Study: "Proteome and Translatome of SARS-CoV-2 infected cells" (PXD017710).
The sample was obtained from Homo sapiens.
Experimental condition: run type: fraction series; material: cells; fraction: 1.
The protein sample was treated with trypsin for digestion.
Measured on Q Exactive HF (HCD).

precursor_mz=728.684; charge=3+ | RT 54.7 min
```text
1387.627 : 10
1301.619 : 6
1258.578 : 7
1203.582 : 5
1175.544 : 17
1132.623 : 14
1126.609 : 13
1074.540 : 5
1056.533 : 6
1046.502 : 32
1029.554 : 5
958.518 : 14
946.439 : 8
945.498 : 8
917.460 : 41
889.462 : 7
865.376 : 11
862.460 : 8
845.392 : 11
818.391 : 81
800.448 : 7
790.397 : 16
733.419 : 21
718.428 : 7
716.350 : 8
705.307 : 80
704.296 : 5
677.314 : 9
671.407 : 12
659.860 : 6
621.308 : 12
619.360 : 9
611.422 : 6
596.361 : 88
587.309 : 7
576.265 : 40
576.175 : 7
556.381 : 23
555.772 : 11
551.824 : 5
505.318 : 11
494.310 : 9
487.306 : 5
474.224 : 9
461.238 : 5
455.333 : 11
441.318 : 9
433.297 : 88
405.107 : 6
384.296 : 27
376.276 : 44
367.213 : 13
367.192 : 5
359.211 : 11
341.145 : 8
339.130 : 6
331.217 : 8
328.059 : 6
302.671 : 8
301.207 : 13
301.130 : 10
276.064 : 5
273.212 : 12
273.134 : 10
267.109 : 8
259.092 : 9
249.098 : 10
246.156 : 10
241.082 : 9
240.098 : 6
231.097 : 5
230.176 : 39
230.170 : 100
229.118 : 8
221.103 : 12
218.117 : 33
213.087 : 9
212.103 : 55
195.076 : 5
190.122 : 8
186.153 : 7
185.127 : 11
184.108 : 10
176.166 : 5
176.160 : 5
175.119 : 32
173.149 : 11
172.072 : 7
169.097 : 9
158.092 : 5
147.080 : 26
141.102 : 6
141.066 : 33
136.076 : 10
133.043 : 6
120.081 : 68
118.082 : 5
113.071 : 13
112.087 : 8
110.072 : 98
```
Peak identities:
110.07	imm H
133.04	imm C(cam)
136.08	imm Y
229.12	internal VE
230.17	whole tag
231.10	internal EE-CO
241.08	internal EE-H2O
249.10	internal EH-H2O
259.09	internal EE
267.11	internal EH
273.13	internal HY-CO
273.21	a1
276.06	internal C[+57.0215]D
301.13	internal HY
301.21	b1
367.21	y4²⁺
376.28	y1
405.11	internal C[+57.0215]DE
433.30	y2
461.24	b2
576.27	b3
596.36	y3
677.31	a4
705.31	b4
733.42	y4
790.40	a5
818.39	b5
862.46	y5
889.46	a6
917.46	b6
945.50	y6-CH4SO
1046.50	b7
1074.54	y7-CH4SO
1175.54	b8
1203.58	y8-CH4SO
1258.58	b9-CH4SO
1387.63	b10-CH4SO
Possible identities:
- [+229.1629]-AC[+57.0215]DELVEEM[+15.9949]EHYGK[+229.1629] 99%
Modified residues: a TMT 6/10/11-plex tag on the N-terminus, carbamidomethylation on C2, oxidation on M9 and a TMT 6/10/11-plex tag on K14 | Monoisotopic mass: 2183.0281 Da | Bonds covered: 13 of 13 | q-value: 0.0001 | Protein: Procollagen-lysine,2-oxoglutarate 5-dioxygenase 2 (PLOD2, O00469) | Taxon: Homo sapiens | Residues whose order the peaks leave open: none